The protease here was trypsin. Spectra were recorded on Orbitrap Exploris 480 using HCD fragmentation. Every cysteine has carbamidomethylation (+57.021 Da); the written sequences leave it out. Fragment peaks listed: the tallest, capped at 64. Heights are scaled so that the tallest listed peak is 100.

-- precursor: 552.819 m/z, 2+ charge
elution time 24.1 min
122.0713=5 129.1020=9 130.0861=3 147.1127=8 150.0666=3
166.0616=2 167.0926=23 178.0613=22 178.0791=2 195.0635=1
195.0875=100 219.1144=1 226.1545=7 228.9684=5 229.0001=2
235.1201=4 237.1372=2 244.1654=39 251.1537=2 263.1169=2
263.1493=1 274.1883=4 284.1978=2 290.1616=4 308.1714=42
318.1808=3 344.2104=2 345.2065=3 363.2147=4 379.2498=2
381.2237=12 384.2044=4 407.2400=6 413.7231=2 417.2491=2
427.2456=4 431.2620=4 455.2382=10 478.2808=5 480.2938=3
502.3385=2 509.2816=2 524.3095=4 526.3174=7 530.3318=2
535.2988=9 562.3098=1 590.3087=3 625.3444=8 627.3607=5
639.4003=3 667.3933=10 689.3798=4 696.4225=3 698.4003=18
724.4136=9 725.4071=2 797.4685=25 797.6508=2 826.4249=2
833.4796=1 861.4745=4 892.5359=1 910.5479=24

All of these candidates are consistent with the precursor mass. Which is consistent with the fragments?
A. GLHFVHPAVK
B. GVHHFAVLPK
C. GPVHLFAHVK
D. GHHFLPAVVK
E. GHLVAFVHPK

Answer: E

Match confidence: 99%
Peaks accounted for:
129.1020	y1-H2O+
130.0861	y1-NH3+
147.1127	y1+
167.0926	a2+
195.0875	b2+
219.1144	int(AF)
226.1545	y2-H2O+
235.1201	int(HP)
244.1654	y2+
284.1978	int(LVA)
290.1616	b3-H2O+
308.1714	b3+
318.1808	int(VAF)
363.2147	y3-H2O+
381.2237	y3+
384.2044	int(FVH)
407.2400	b4+
417.2491	int(VAFV)
431.2620	int(LVAF)
455.2382	int(AFVH)
478.2808	b5+
480.2938	y4+
524.3095	y9++
625.3444	b6+
627.3607	y5+
696.4225	a7+
698.4003	y6+
724.4136	b7+
797.4685	y7+
833.4796	a8+
861.4745	b8+
910.5479	y8+